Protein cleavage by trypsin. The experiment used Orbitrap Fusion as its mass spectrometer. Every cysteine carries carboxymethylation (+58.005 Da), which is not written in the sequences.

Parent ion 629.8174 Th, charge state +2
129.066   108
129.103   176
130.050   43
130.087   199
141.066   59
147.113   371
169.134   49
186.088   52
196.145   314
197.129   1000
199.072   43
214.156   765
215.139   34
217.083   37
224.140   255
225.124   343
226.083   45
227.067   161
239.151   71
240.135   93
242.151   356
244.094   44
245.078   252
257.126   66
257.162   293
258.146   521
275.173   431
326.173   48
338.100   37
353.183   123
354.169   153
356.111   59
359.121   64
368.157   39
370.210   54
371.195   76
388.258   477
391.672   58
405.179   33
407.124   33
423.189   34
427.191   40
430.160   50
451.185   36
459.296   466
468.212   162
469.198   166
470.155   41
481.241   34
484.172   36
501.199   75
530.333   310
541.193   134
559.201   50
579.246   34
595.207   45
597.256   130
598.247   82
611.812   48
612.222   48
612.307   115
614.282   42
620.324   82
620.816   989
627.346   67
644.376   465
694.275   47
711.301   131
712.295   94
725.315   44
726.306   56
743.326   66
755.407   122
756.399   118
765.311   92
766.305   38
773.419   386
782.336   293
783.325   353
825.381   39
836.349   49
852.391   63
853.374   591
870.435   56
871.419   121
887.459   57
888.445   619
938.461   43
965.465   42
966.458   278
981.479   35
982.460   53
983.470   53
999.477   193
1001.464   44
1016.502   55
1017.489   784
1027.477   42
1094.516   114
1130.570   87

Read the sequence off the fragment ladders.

The precursor at m/z 629.8174, charge 2+, has a neutral mass of 1257.620 Da.

y ions in order from the C-terminus, measured from water plus a proton (19.018):
y1 147.113: +128.095 = K
y2 275.173: +128.060 = Q
y3 388.258: +113.085 = L/I
y4 459.296: +71.038 = A
y5 530.333: +71.037 = A
y6 644.376: +114.043 = N
y7 773.419: +129.043 = E
y8 888.445: +115.026 = tentatively D
y9 1017.489: +129.044 = E
y10 1130.570: +113.081 = L/I
Beyond the last y ion, up to the whole peptide (MH+): 128.06 = Q

b ions in order from the N-terminus, measured from a proton (1.007):
b2 242.151: +241.144 = a gap that fits L/I + Q (order open)
b3 371.195: +129.044 = E

Together the steps give QLE{115.026}ENAALQK, with each open stretch written as its mass. L = Leu or Ile.

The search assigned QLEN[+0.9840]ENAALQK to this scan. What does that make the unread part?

- N[+0.9840]: calculated 115.027, observed 115.026
The peptide's calculated mass is 1257.620 Da.

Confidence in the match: very high, 99%
Peaks accounted for: 129.103 y_1-H2O, 130.087 y_1-NH3, 147.113 y_1, 186.088 int NA, 214.156 a_2, 217.083 int EN[+0.9840]-CO, 224.140 b_2-H2O, 225.124 b_2-NH3, 226.083 int EN-H2O, 227.067 int EN[+0.9840]-H2O, 242.151 b_2, 244.094 int EN, 245.078 int EN[+0.9840], 257.126 int NAA, 257.162 y_2-H2O, 258.146 y_2-NH3, 275.173 y_2, 353.183 b_3-H2O, 354.169 b_3-NH3, 359.121 int N[+0.9840]EN, 370.210 int NAAL, 371.195 b_3, 388.258 y_3, 430.160 int N[+0.9840]ENA, 459.296 y_4, 468.212 b_4-H2O, 469.198 b_4-NH3, 530.333 y_5, 597.256 b_5-H2O, 620.816 precursor-H2O 2+, 627.346 y_6-NH3, 644.376 y_6, 711.301 b_6-H2O, 755.407 y_7-H2O, 756.399 y_7-NH3, 773.419 y_7, 782.336 b_7-H2O, 783.325 b_7-NH3, 853.374 b_8-H2O, 870.435 y_8-H2O, 871.419 y_8-NH3, 888.445 y_8, 966.458 b_9-H2O, 999.477 y_9-H2O, 1017.489 y_9, 1094.516 b_10-H2O, 1130.570 y_10